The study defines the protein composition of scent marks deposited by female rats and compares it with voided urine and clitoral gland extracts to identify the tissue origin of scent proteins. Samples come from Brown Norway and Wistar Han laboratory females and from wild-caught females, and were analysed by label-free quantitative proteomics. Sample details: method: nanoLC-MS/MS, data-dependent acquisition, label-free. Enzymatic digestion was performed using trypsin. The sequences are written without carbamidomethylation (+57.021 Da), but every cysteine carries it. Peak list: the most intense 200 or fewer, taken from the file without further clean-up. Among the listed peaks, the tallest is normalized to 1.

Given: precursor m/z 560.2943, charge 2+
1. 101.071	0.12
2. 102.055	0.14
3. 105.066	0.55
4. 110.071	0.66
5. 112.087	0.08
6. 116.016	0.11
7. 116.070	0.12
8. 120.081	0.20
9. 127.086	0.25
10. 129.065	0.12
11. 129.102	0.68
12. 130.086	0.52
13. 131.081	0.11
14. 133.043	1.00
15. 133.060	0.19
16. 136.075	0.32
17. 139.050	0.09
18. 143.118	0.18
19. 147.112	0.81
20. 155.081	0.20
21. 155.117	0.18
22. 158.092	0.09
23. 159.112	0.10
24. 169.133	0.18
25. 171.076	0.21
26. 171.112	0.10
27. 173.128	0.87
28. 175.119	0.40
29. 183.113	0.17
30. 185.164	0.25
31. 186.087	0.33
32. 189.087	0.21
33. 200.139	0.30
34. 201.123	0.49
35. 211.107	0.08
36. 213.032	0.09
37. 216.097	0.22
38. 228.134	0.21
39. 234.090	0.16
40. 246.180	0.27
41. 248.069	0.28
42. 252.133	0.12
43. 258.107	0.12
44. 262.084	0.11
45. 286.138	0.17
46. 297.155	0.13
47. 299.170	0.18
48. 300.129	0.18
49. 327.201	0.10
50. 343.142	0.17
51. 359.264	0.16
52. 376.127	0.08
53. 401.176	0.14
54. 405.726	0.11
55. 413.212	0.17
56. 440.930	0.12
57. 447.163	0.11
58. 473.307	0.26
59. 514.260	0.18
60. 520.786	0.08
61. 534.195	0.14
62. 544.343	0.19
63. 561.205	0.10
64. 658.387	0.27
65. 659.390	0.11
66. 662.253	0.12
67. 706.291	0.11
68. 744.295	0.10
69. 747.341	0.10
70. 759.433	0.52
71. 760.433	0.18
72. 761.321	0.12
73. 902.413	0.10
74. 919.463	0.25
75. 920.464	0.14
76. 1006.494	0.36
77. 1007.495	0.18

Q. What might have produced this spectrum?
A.
1) ISCTNANLVK (prob. 99%)

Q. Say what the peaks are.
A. {"133.043": "imm. C(cam)", "173.128": "a_2+", "147.112": "y_1+", "129.102": "y_1-H2O+", "759.433": "y_7+", "130.086": "y_1-NH3+", "201.123": "b_2+", "1006.494": "y_9+", "658.387": "y_6+", "246.180": "y_2+", "473.307": "y_4+", "919.463": "y_8+", "544.343": "y_5+", "760.433": "y_7+ isotope", "299.170": "internal-ANL", "1007.495": "y_9+ isotope", "300.129": "internal-NAN", "343.142": "b_3-H2O+", "183.113": "b_2-H2O+", "413.212": "internal-NANL", "359.264": "y_3+", "920.464": "y_8+ isotope", "401.176": "internal-TNAN", "761.321": "b_7+", "447.163": "internal-CTNA", "659.390": "y_6+ isotope", "327.201": "internal-NLV", "744.295": "b_7-NH3+", "376.127": "internal-CTN"}

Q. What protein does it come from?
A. Complement C5 (C5, P08650), residues 1608 to 1617 (not unique: other genes encoding it, 1).

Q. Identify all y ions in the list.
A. y1, y2, y3, y4, y5, y6, y7, y8 and y9.